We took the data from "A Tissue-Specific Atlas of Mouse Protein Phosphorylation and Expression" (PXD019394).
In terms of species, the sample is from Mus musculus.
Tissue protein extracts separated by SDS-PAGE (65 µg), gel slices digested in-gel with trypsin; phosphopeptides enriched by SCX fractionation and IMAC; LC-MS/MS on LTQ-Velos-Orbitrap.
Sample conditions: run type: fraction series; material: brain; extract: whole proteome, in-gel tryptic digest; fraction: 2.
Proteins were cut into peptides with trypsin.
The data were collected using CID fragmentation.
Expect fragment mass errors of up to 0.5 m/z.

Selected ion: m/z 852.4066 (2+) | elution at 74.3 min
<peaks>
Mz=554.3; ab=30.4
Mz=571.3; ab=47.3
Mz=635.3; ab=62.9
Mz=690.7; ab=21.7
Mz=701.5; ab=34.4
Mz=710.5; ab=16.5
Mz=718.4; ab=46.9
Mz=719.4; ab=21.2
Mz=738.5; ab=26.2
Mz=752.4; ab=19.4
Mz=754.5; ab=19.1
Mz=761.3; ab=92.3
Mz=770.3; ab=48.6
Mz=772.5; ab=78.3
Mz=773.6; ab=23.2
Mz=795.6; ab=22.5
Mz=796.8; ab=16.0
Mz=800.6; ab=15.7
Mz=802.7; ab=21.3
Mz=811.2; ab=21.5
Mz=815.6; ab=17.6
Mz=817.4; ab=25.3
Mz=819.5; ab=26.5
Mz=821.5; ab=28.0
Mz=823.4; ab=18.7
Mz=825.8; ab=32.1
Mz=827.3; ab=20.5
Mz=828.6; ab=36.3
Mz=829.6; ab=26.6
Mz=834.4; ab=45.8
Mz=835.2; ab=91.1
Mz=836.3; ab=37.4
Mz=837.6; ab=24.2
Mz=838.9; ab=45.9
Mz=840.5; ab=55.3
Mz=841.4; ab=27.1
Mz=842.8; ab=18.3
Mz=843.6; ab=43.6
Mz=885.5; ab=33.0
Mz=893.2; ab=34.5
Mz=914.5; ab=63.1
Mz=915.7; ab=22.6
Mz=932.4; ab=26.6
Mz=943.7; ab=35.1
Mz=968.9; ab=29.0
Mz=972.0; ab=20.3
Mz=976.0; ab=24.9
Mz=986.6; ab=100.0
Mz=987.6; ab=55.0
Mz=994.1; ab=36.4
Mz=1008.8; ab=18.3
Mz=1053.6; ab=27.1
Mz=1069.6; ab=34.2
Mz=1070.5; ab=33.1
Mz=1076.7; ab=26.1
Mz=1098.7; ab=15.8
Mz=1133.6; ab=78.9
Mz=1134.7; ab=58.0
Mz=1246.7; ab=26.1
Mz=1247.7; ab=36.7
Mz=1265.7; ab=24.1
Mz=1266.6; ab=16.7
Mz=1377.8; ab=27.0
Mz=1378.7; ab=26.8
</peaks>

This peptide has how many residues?
Peptide length = 15 residues.

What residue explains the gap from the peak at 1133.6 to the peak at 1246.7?
They sit 113.1 apart, and that matches leucine or isoleucine (L/I) (residue mass 113.1).

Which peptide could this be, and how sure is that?
NPDMLFTIHPVDGTF
Estimated confidence: 99%

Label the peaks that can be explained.
986.6	y(9)
1133.6	y(10)
772.5	y(7)
635.3	y(6)
1134.7	y(10) isotope
987.6	y(9) isotope
571.3	b(5)
718.4	b(6)
843.6	prec-H2O^2
1247.7	b(11)-H2O
1069.6	b(9)
885.5	y(8)
554.3	b(5)-NH3
1377.8	y(12)
1378.7	y(12) isotope
932.4	b(8)
819.5	b(7)
1246.7	y(11)
1265.7	b(11)
773.6	y(7) isotope
795.6	y(14)^2
719.4	b(6) isotope
754.5	y(7)-H2O
1266.6	b(11) isotope

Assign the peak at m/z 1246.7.
The peak at m/z 1246.7 is assigned to y(11), which represents the last 11 residues (LFTIHPVDGTF), charge 1+.

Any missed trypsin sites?
Zero.